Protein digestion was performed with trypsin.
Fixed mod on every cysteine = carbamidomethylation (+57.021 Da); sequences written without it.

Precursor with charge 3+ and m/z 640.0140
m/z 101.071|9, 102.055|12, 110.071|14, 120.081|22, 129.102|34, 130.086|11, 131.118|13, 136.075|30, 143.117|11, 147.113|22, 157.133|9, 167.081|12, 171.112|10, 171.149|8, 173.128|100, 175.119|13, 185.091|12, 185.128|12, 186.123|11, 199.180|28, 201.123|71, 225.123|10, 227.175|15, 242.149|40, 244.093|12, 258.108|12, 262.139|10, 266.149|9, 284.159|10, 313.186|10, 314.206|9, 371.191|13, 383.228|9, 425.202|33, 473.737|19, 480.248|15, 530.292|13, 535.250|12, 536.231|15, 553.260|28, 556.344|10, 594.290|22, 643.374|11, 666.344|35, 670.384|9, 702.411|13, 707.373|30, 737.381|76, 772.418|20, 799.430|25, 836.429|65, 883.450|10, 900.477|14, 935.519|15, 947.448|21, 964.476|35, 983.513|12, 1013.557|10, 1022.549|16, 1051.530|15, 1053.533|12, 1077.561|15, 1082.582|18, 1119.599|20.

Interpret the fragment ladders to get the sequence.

The precursor ion (m/z 640.0140, charge 3+) has a neutral mass of 1917.020 Da.

y ions read from the C-terminal end; the starting point is water plus a proton (19.018):
y1 147.113: +128.095 = K
y2 262.139: +115.026 = D
y3 425.202: +163.063 = Y
y4 553.260: +128.058 = Q
y5 666.344: +113.084 = L/I
y6 737.381: +71.037 = A
y8 935.519: +198.138 = maybe V + V
y9 1022.549: +87.030 = S
y10 1119.599: +97.050 = P
The gap from the last y ion to the whole peptide (MH+) is 798.43, which corresponds to an unread stretch

We read the b series from the N-terminus, starting from a proton (1.007):
b2 186.123: +185.116 = a gap that fits G + K (order open)
b? 556.344: +370.221 = an unread stretch
b? 670.384: +114.040 = N
b? 799.430: +129.046 = E
b? 983.513: +184.083 = a gap that fits P + S (order open)
b? 1082.582: +99.069 = V

Joining the ladders at b 1082.582 and y 737.381: 99.07 = V

So far the sequence reads [185.116 Da][370.221 Da]NEPSVVALQYDK, with masses in place of the unread parts. Leu and Ile weigh the same, so both are written L.

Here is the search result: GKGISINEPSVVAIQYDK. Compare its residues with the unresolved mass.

185.116 Da is GK, whose residues add up to 185.116.
370.221 Da is GISI, whose residues add up to 370.222.
The peptide's calculated mass is 1917.021 Da.

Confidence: 0.99
Interpreted peaks: y6 737.381 | y5 666.344 | y1-H2O 129.102 | y3 425.202 | imm(Y) 136.075 | y4 553.260 | b8 799.430 | y1 147.113 | y10 1119.599 | b11 1082.582 | y9 1022.549 | y4-NH3 536.231 | y8 935.519 | b10 983.513 | y4-H2O 535.250 | imm(E) 102.055 | b2 186.123 | y1-NH3 130.086 | b6 556.344 | PSV internal 284.159 | y2 262.139 | AIQ internal 313.186 | b7 670.384 | PSV-H2O internal 266.149 | PSVV internal 383.228 | imm(Q) 101.071 | ISI internal 314.206